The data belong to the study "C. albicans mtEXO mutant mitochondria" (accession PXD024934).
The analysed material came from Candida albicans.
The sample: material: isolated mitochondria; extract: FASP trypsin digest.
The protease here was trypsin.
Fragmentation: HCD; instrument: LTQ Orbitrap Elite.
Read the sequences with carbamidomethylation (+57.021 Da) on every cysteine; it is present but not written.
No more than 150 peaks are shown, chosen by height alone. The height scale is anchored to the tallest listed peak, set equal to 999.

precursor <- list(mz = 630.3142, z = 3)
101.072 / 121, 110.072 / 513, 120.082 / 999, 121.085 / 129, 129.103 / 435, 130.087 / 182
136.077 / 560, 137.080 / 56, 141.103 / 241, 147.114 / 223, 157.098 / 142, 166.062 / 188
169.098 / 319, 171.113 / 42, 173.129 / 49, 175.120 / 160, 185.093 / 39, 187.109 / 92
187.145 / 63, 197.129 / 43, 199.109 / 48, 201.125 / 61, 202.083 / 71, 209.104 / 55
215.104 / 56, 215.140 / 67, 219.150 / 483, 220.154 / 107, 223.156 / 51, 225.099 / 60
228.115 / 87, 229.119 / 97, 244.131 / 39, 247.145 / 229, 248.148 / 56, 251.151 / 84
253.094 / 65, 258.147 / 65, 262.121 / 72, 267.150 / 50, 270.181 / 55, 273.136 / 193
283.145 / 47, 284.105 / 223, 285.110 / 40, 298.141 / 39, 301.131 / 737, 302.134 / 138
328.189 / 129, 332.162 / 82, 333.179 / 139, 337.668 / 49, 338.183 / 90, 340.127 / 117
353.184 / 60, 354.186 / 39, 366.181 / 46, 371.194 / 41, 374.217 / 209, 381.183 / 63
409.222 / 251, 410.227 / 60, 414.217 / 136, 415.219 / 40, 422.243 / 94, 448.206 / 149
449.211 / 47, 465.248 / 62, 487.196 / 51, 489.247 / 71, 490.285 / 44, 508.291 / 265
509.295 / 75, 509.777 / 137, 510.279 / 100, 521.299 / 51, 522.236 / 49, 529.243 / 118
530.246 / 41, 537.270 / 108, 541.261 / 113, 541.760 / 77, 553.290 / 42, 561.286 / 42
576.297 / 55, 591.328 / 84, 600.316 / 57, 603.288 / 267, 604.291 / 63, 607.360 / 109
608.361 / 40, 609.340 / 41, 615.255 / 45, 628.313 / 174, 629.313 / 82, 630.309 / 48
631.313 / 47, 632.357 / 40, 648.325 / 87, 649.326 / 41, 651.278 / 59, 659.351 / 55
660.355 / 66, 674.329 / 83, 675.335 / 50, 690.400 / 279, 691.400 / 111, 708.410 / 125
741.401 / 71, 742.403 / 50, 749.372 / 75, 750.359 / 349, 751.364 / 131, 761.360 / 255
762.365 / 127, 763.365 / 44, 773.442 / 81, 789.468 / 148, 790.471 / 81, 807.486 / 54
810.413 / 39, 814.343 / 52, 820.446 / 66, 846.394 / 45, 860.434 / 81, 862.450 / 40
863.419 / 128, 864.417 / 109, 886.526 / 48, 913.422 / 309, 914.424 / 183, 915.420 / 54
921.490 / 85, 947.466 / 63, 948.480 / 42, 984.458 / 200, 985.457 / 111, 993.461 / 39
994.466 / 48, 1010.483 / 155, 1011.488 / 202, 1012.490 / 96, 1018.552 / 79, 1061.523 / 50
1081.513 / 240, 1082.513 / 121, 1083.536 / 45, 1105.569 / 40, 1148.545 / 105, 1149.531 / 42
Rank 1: YHLDVLSNSVSHDFQK [99%]
Molecular formula: C84H125N23O27 | Theoretical neutral mass: 1887.9115 Da | Protein match: Mitochondrial 54S ribosomal protein YmL40 (MRPL40, Q5A6S0) | Organism: Candida albicans | Residues the ladder does not order: Y1-H2, F14-Q15
Matched peaks:
101.072,immonium Q
110.072,immonium H
120.082,immonium F
121.085,immonium F isotope
129.103,y1-H2O
130.087,y1-NH3
136.077,immonium Y
137.080,immonium Y isotope
147.114,y1
258.147,y2-NH3
273.136,a2
301.131,b2
302.134,b2 isotope
328.189,internal LDV
337.668,y5^2
340.127,internal SHD
366.181,internal HLD
381.183,y6^2
414.217,b3
415.219,internal DVLS
422.243,y3
465.248,internal HLDV
487.196,internal SHDF
529.243,b4
530.246,b4 isotope
537.270,y4
600.316,a5
628.313,b5
629.313,b5 isotope
674.329,y5
675.335,y5 isotope
741.401,b6
742.403,b6 isotope
761.360,y6
762.365,y6 isotope
763.365,y6 2nd isotope
810.413,b7-H2O
860.434,y7
947.466,y8
1011.488,b9-H2O
1012.490,b9-H2O isotope
1061.523,y9
1148.545,y10
Likely also present: VGLIGSCTNSSYEDMTR (3+), giving b2 157.098, y1 175.120, b3 270.181, y4 522.236, y5 651.278, y6 814.343